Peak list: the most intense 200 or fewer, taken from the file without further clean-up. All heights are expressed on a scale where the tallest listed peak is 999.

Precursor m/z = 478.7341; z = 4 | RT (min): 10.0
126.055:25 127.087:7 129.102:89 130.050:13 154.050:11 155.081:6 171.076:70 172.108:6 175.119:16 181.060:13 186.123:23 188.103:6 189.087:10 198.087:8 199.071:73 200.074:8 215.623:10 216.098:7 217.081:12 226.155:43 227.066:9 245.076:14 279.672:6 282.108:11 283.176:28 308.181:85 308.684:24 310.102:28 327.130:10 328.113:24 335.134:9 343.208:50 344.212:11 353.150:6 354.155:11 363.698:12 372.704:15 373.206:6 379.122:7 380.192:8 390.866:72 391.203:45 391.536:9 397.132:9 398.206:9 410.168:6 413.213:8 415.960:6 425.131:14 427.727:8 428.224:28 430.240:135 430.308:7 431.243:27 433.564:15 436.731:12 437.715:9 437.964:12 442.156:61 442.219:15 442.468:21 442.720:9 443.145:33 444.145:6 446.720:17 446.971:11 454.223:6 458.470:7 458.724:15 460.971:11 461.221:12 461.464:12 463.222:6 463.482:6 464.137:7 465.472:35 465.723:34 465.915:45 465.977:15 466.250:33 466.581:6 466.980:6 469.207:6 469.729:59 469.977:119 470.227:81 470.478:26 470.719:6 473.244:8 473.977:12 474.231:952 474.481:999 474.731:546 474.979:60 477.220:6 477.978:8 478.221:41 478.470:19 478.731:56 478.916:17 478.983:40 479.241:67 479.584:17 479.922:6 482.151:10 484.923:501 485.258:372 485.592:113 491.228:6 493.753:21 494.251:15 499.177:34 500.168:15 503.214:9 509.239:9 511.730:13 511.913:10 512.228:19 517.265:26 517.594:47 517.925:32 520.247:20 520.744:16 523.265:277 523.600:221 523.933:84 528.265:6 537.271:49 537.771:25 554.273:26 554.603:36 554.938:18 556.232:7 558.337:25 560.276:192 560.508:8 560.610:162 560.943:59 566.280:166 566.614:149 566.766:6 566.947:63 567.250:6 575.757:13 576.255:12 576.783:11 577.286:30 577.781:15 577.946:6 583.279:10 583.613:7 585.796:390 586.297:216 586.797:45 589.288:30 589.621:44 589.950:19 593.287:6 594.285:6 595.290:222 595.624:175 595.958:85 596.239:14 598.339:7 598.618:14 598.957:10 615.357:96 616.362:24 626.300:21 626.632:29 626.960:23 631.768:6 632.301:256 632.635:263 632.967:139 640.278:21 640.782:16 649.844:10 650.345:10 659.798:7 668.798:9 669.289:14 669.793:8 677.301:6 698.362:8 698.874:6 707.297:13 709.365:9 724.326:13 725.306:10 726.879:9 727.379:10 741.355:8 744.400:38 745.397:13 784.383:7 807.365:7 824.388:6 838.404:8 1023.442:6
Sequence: QSEDGPKPSNQEGKSPAR
Probability: 99%
Mods: none | Calculated monoisotopic mass: 1910.9082 Da | Error: -0.5 ppm | Matched intensity: 72% | Cleavages seen: 16 of 17 | Measured neutral mass: 1910.907 Da
Ions assigned: 175.119 is y1 | 343.208 is y3 | 172.108 is y3++ | 430.240 is y4 | 215.623 is y4++ | 558.337 is y5 | 279.672 is y5++ | 615.357 is y6 | 308.181 is y6++ | 744.400 is y7 | 372.704 is y7++ | 436.731 is y8++ | 493.753 is y9++ | 537.271 is y10++ | 585.796 is y11++ | 390.866 is y11+++ | 649.844 is y12++ | 433.564 is y12+++ | 465.915 is y13+++ | 726.879 is y14++ | 484.923 is y14+++ | 523.265 is y15+++ | 566.280 is y16+++ | 595.290 is y17+++ | 446.720 is y17++++ | 216.098 is b2 | 413.213 is y4-NH3 | 727.379 is y7-NH3 | 363.698 is y7-H2O++ | 427.727 is y8-H2O++ | 428.224 is y8-NH3++ | 528.265 is y10-H2O++ | 577.286 is y11-NH3++ | 198.087 is b2-H2O | 199.071 is b2-NH3 | 327.130 is b3-H2O | 328.113 is b3-NH3 | 442.156 is b4-H2O | 443.145 is b4-NH3 | 499.177 is b5-H2O | 724.326 is b7-H2O | 725.306 is b7-NH3 | 1023.442 is b10-NH3 | 511.730 is b10-H2O++ | 575.757 is b11-H2O++ | 640.278 is b12-H2O++ | 669.289 is b13-NH3++ | 188.103 is a2 | 474.231 is prec-H2O++++ | 474.481 is prec-NH3++++ | 478.731 is prec++++ | 127.087 is int. GP-CO | 155.081 is int. GP | 186.123 is int. GK | 189.087 is int. SE-CO | 217.081 is int. SE | 226.155 is int. PK | 227.066 is int. ED-H2O | 245.076 is int. ED | 283.176 is int. GPK | 398.206 is int. DGPK | 556.232 is int. PSNQE | 200.074 is b2-NH3 isotope | 308.684 is y6++ isotope | 344.212 is y3 isotope | 373.206 is y7++ isotope | 391.203 is y11+++ isotope | 391.536 is y11+++ 2nd isotope | 431.243 is y4 isotope | 444.145 is b4-NH3 isotope | 446.971 is y17++++ isotope | 466.250 is y13+++ isotope | 466.581 is y13+++ 2nd isotope | 474.731 is prec-NH3++++ isotope | 474.979 is prec-NH3++++ 2nd isotope | 478.983 is prec++++ isotope | 485.258 is y14+++ isotope | 485.592 is y14+++ 2nd isotope | 494.251 is y9++ isotope | 523.600 is y15+++ isotope | 523.933 is y15+++ 2nd isotope | 537.771 is y10++ isotope | 566.614 is y16+++ isotope | 566.947 is y16+++ 2nd isotope | 576.255 is b11-H2O++ isotope | 586.297 is y11++ isotope | 586.797 is y11++ 2nd isotope | 595.624 is y17+++ isotope | 595.958 is y17+++ 2nd isotope | 616.362 is y6 isotope | 640.782 is b12-H2O++ isotope | 650.345 is y12++ isotope | 669.793 is b13-NH3++ isotope | 745.397 is y7 isotope

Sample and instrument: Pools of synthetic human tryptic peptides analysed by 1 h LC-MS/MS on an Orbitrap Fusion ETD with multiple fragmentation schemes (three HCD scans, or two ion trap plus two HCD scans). Experimental condition: run type: standard. Fragmentation | HCD. Sample: chemically synthesised peptides.